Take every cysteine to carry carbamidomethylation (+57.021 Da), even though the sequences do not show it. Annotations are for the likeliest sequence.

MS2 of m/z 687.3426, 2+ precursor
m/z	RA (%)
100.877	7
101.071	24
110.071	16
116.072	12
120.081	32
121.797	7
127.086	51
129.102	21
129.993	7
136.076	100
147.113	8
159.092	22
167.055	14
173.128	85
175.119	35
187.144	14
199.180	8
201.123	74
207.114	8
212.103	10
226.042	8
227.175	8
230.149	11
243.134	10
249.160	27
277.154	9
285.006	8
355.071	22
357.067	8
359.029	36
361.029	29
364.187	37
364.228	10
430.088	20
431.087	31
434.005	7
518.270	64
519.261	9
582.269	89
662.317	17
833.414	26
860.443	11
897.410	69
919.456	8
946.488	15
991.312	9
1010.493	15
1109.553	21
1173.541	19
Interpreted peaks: 136.076 is imm(Y) | 582.269 is y4 | 173.128 is a2 | 201.123 is b2 | 897.410 is y7 | 518.270 is y4-CH4SO | 364.187 is b3 | 175.119 is y1 | 249.160 is internal YL-CO | 833.414 is y7-CH4SO | 1109.553 is y9-CH4SO | 1173.541 is y9 | 1010.493 is y8 | 277.154 is internal YL
Candidate peptides:
* TVYLSLDPYM[Oxidation]R (confidence 0.99)
Calculated monoisotopic mass: 1372.6697 Da
Share of listed intensity explained: 55%
Observed mass: 1372.671 Da

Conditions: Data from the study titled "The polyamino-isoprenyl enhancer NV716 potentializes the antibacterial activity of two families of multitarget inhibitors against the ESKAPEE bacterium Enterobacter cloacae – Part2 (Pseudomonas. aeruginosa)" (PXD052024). Sample source (organism): Pseudomonas aeruginosa BWHPSA046. Sample conditions: strain: PAO1; material: total cell lysate; extract: streptavidin enrichment of desthiobiotin-clicked proteins. Digest: trypsin. For these measurements the instrument was Q Exactive Plus. Fragment m/z values are singly charged equivalents where a charge could be assigned, and as recorded otherwise.